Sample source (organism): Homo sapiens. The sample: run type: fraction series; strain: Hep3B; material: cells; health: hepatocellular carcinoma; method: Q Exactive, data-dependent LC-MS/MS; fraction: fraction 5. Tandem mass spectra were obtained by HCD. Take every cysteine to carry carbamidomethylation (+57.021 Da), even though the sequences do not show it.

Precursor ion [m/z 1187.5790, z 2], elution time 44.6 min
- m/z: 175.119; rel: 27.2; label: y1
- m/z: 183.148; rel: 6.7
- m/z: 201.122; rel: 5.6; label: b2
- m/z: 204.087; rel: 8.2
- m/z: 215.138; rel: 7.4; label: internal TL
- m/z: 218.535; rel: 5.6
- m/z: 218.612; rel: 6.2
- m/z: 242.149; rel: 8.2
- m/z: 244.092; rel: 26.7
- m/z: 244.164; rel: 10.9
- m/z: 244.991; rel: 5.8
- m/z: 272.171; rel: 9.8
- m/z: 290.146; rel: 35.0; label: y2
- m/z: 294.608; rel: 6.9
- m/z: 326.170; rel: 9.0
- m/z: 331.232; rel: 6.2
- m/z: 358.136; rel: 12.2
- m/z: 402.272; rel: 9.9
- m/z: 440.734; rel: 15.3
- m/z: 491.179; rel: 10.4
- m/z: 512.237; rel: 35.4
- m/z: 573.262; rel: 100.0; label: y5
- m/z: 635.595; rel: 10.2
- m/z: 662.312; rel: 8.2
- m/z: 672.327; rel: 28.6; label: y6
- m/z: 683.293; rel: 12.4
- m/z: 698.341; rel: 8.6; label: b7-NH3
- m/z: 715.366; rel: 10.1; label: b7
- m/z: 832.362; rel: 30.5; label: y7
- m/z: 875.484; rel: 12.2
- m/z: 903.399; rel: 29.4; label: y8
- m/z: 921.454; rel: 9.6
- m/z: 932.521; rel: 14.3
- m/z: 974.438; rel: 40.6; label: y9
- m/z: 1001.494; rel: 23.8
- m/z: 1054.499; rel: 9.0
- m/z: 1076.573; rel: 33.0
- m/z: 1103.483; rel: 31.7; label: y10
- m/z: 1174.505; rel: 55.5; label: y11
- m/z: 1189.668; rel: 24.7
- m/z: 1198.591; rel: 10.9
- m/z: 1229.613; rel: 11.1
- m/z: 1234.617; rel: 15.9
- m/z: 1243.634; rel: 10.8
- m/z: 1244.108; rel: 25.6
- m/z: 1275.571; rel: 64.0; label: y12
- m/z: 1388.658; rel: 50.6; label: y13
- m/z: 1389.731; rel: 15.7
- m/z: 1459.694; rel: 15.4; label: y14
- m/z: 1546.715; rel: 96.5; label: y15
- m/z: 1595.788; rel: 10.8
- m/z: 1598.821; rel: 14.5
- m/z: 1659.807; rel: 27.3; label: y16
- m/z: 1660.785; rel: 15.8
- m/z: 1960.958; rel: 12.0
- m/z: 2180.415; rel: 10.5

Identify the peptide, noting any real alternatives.
LSTLNGEISALTAEAACVPADDR [99%]

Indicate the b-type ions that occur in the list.
b2 and b7.

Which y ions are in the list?
y1, y2, y5, y6, y7, y8, y9, y10, y11, y12, y13, y14, y15 and y16.

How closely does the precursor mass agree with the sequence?
theoretical_mz=1187.5814; error=-2.0 ppm.

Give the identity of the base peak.
The annotation at m/z 573.262 is y5, which stands for the last 5 residues (PADDR), charge 1+.